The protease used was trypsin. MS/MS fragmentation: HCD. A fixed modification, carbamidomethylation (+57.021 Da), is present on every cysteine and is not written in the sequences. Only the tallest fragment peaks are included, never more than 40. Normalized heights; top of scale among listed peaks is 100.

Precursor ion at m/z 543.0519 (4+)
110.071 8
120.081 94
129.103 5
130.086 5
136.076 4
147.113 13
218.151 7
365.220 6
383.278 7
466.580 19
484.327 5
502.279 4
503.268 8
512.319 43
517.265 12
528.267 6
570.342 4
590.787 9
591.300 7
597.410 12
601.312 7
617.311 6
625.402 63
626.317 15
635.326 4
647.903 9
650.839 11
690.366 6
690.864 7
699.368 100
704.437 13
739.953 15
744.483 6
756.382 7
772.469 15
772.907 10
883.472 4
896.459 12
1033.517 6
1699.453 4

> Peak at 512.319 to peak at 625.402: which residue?
Subtraction gives 113.083, which matches the residue mass of leucine or isoleucine (L/I) (113.084).

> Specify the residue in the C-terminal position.
It is lysine (K).

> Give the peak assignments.
110.07 = imm. H; 120.08 = imm. F; 129.10 = y1-H2O; 130.09 = y1-NH3; 147.11 = y1; 218.15 = y2; 365.22 = y3; 383.28 = b3; 466.58 = y12³⁺; 484.33 = a4; 502.28 = y4; 512.32 = b4; 597.41 = a5; 601.31 = y10²⁺; 617.31 = y5; 625.40 = b5; 650.84 = y11²⁺; 690.37 = y12-H2O²⁺; 690.86 = y12-NH3²⁺; 699.37 = y12²⁺; 744.48 = a6; 772.47 = b6; 772.91 = y13²⁺

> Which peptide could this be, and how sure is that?
* RLLELFPVNRQSVDHFAK 0.99

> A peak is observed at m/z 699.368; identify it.
m/z 699.368 is due to y12²⁺, that is, the last 12 residues (PVNRQSVDHFAK), charge 2+.

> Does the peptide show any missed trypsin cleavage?
2, on the C-terminal side of R1 and R10.

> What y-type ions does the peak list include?
y1, y2, y3, y4, y5, y10, y11, y12 and y13.

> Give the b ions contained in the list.
b3, b4, b5 and b6.